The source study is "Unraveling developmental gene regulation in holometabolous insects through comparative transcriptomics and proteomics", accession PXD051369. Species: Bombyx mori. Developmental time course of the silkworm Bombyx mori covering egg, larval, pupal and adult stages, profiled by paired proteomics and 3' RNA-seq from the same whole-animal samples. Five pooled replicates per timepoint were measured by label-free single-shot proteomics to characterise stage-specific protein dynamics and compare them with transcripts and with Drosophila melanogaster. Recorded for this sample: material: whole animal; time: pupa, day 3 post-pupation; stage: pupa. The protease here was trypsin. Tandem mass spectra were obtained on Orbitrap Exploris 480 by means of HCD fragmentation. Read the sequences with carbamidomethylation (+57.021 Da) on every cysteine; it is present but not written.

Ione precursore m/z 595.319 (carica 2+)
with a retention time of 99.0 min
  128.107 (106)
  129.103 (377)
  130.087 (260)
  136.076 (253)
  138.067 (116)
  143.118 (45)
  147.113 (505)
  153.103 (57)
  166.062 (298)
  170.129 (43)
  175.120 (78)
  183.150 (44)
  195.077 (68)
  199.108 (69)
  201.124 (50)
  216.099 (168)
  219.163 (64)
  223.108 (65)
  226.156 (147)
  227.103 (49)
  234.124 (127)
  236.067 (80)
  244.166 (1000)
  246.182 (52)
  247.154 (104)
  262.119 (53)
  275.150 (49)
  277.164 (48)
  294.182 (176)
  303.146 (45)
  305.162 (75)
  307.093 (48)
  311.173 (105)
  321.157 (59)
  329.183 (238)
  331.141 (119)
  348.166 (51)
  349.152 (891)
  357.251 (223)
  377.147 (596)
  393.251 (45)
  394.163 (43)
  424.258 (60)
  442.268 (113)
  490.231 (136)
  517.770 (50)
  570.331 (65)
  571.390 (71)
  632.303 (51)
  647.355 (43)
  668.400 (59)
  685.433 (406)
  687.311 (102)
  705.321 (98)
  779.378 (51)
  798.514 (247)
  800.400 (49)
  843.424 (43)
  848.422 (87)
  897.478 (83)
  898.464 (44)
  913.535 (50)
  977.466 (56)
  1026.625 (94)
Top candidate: (ac)-LHEDLFFVK
Reliability: tentative
Precursor neutral mass: 1188.623 Da
Matched peaks:
147.113	y1
246.182	y2
393.251	y3
897.478	y7
517.770	y8++
129.103	y1-H2O
130.087	y1-NH3
275.150	b2-H2O
632.303	b5-H2O
779.378	b6-H2O
128.107	a1